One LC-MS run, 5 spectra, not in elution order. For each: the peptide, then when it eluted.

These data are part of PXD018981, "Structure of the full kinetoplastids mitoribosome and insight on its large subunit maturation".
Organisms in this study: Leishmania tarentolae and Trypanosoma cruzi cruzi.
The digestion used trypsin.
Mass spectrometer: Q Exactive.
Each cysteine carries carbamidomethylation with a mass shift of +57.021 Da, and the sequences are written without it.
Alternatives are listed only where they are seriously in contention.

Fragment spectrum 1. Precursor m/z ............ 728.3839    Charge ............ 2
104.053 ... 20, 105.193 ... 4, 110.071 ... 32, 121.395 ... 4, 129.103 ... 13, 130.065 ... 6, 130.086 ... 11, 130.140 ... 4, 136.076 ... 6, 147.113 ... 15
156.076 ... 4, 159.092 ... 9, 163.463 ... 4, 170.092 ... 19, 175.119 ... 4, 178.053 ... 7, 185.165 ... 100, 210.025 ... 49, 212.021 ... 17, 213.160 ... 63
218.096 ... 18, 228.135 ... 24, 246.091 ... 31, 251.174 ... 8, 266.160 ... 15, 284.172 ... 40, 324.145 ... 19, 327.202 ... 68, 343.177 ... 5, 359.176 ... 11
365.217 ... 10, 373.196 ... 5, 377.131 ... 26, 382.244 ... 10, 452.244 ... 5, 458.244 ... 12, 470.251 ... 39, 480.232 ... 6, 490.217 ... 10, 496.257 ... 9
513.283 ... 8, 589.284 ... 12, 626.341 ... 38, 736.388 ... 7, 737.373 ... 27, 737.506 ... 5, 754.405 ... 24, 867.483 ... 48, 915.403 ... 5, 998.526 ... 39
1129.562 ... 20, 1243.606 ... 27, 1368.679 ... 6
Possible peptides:
1. VLNMMIQGVWHK (0.99)
Ions assigned: y1 +K = 147.11, y2 +H = 284.17, y3 +W = 470.25, y5 +GV = 626.34, y6 +Q = 754.41, y7 +I = 867.48, y8 +M = 998.53, y9 +M = 1129.56, y10 +N = 1243.61, b2 +VL = 213.16, b3 +N = 327.20, b4 +M = 458.24, b5 +M = 589.28, y1-H2O = 129.10, y1-NH3 = 130.09, y2-H2O = 266.16, y3-H2O = 452.24, y6-NH3 = 737.37, a2 = 185.17, int(NM-CO) = 218.10, int(LN) = 228.14, int(NM) = 246.09, int(WH) = 324.15, int(GVW) = 343.18, int(LNM) = 359.18, int(NMM) = 377.13, int(GVWH) = 480.23, int(LNMM) = 490.22, imm(M) = 104.05, imm(H) = 110.07, imm(W) = 159.09
Elution time: 111.3 minutes

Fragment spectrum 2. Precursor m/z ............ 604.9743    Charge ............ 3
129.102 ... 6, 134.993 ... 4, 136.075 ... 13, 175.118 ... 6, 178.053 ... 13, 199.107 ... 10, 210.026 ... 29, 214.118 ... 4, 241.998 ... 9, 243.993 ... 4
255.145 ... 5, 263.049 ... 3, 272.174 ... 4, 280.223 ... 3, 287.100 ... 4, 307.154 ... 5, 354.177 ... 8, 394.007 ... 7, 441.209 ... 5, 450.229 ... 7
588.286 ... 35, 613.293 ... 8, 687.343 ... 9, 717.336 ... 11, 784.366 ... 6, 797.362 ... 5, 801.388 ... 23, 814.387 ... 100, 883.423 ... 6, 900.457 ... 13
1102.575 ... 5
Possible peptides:
1. SPAGQFVNVVPEGMQPR (0.99)
Ions assigned: y1 +R = 175.12, y2 +P = 272.17, y6 = 717.34, y7 +P = 814.39, b5 = 441.21, b7 +FV = 687.34, b8 +N = 801.39, b9 +V = 900.46, y2-NH3 = 255.15, y7-NH3 = 797.36, b8-NH3 = 784.37, b9-NH3 = 883.42, int(VN) = 214.12, int(PAGQ) = 354.18
Elution time: 111.3 minutes

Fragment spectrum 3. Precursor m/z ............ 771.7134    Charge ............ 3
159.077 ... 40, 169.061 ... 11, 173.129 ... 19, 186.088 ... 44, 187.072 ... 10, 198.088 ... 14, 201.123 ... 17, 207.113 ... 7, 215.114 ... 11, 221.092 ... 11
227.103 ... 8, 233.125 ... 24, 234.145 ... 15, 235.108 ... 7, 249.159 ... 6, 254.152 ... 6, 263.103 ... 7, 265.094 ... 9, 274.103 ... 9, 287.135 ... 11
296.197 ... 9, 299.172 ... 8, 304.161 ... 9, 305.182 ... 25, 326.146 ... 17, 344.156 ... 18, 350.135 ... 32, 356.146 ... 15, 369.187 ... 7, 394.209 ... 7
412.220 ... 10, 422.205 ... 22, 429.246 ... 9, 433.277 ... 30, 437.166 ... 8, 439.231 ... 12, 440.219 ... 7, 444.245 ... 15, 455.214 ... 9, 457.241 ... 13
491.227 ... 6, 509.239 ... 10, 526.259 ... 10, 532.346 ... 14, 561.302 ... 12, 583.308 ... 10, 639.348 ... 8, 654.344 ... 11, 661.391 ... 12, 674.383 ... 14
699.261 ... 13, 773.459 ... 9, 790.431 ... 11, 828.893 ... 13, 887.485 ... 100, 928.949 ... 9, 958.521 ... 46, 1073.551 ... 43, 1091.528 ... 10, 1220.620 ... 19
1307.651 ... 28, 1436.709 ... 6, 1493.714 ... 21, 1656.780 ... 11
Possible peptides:
1. GTGQLSIYGESFDAPEEVKASK (0.99)
Ions assigned: y2 +SK = 234.15, y3 +A = 305.18, y4 +K = 433.28, y5 +V = 532.35, y6 +E = 661.39, y7 +E = 790.43, y8 +P = 887.49, y8++ = 444.25, y9 +A = 958.52, y10 +D = 1073.55, y11 +F = 1220.62, y12 +S = 1307.65, y14 +GE = 1493.71, y15 +Y = 1656.78, y15++ = 828.89, y17++ +SI = 928.95, b2 +GT = 159.08, b4 +GQ = 344.16, b5 +L = 457.24, b3-H2O = 198.09, b4-H2O = 326.15, b5-H2O = 439.23, b5-NH3 = 440.22, b6-H2O = 526.26, b7-H2O = 639.35, a5 = 429.25, int(GE-H2O) = 169.06, int(LS-CO) = 173.13, int(GQ) = 186.09, int(GE) = 187.07, int(LS) = 201.12, int(SF-CO) = 207.11, int(YG) = 221.09, int(PE) = 227.10, int(SF) = 235.11, int(FD) = 263.10, int(GES) = 274.10, int(TGQ) = 287.14, int(GQL) = 299.17, int(YGE) = 350.14, int(PEE) = 356.15, int(YGES) = 437.17, int(PEEV) = 455.21, int(PEEVK) = 583.31, int(PEEVKA) = 654.34
Another precursor seems to contribute: RPDFYQVGQHVDKSPEEWDVIKEER, charge 4, m/z 772.38; its peaks: y2 = 304.16, b3 = 369.19, y4 = 561.30, y5 = 674.38, b9 = 1091.53
Elution time: 105.9 minutes

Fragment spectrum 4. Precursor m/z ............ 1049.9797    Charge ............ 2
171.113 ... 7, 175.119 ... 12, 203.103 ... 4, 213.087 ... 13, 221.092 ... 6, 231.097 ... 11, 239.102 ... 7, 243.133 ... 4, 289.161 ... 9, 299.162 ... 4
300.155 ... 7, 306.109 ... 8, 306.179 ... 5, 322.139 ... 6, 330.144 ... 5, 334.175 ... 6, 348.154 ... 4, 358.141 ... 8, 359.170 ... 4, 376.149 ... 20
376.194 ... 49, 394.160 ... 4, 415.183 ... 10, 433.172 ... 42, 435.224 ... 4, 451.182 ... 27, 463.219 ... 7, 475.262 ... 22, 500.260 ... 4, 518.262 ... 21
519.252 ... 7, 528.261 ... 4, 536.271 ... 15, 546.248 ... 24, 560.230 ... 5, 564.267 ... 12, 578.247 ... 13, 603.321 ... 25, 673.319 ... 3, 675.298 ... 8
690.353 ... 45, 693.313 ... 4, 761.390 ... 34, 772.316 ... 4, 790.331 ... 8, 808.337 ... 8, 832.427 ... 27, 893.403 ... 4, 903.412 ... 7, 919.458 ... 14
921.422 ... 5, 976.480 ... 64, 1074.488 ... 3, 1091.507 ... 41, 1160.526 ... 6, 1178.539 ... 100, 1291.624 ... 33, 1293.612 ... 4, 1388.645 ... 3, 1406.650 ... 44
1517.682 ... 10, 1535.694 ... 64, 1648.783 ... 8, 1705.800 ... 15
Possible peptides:
1. ETYGIEDLSDGSAASGAVSNR (0.99)
Ions assigned: y1 +R = 175.12, y2 +N = 289.16, y3 +S = 376.19, y4 +V = 475.26, y6 +GA = 603.32, y7 +S = 690.35, y8 +A = 761.39, y9 +A = 832.43, y10 +S = 919.46, y11 +G = 976.48, y12 +D = 1091.51, y13 +S = 1178.54, y14 +L = 1291.62, y15 +D = 1406.65, y16 +E = 1535.69, y17 +I = 1648.78, y18 +G = 1705.80, b2 +ET = 231.10, b3 +Y = 394.16, b4 +G = 451.18, b5 +I = 564.27, b6 +E = 693.31, b7 +D = 808.34, b8 +L = 921.42, y3-NH3 = 359.17, y12-NH3 = 1074.49, y13-H2O = 1160.53, y15-H2O = 1388.65, y16-H2O = 1517.68, b2-H2O = 213.09, b3-H2O = 376.15, b4-H2O = 433.17, b6-H2O = 675.30, b7-H2O = 790.33, b8-H2O = 903.41, a2 = 203.10, a5 = 536.27, int(GI) = 171.11, int(YG) = 221.09, int(IE) = 243.13, int(GIE) = 300.16, int(TYG) = 322.14, int(YGI) = 334.18, int(GIED) = 415.18, int(TYGI) = 435.22, int(YGIE) = 463.22
Elution time: 103.2 minutes

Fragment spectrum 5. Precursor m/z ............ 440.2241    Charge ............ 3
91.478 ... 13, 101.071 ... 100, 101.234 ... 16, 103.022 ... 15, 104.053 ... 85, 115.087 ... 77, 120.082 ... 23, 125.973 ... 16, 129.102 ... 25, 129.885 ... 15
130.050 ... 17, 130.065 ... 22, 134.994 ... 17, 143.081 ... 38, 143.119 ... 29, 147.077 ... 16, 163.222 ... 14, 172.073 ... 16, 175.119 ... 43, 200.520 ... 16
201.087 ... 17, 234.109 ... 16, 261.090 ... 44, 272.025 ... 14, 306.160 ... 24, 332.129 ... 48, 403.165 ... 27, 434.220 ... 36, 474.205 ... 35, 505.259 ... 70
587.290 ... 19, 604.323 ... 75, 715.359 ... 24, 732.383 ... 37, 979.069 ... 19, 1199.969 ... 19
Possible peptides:
1. AAMEAIQVAQMR (0.99)
Ions assigned: y1 +R = 175.12, y2 +M = 306.16, y3 +Q = 434.22, y4 +A = 505.26, y5 +V = 604.32, y6 +Q = 732.38, b2 +AA = 143.08, b4 +ME = 403.17, b5 +A = 474.21, b6 +I = 587.29, y6-NH3 = 715.36, a2 = 115.09, int(EA) = 201.09, int(ME) = 261.09, int(AME) = 332.13, imm(Q) = 101.07, imm(M) = 104.05
Elution time: 90.0 minutes